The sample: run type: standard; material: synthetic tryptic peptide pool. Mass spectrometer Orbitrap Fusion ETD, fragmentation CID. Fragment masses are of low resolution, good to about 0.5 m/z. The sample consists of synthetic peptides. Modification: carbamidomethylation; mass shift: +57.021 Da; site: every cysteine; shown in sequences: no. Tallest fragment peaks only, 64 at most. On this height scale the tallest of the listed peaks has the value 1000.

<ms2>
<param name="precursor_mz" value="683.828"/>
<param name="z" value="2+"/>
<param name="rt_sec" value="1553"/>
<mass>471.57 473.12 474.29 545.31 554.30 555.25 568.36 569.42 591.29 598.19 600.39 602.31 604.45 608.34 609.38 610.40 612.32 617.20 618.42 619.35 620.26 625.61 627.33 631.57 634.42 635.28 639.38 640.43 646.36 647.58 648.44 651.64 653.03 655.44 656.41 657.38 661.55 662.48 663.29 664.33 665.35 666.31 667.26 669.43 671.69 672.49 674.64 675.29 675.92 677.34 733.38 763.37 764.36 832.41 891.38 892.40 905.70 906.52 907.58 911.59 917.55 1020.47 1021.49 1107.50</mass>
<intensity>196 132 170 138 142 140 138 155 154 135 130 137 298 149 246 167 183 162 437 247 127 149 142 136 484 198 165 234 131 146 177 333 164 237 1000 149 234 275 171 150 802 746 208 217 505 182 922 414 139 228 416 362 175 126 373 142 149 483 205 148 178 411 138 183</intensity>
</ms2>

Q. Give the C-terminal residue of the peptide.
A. Residue: leucine or isoleucine (L/I).

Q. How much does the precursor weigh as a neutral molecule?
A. 1365.641 Da, from (m/z − 1.00728) × 2.

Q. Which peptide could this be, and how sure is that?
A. YKQDVEGAESQL
Estimated probability: 99%

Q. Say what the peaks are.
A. 602.31 is y11²⁺ | 604.45 is y6 | 618.42 is b11²⁺ | 634.42 is b5 | 635.28 is b5 iso1 | 674.64 is precursor-H2O²⁺ | 733.38 is y7 | 763.37 is b6 | 764.36 is b6 iso1 | 832.41 is y8 | 891.38 is b8 | 892.40 is b8 iso1 | 1020.47 is b9 | 1021.49 is b9 iso1 | 1107.50 is b10

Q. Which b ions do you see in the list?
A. b5, b6, b8, b9, b10 and b11.

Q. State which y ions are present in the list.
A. y6, y7, y8 and y11.

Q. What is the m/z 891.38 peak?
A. For m/z 891.38, the assignment is b8: the first 8 residues (YKQDVEGA), charge 1+.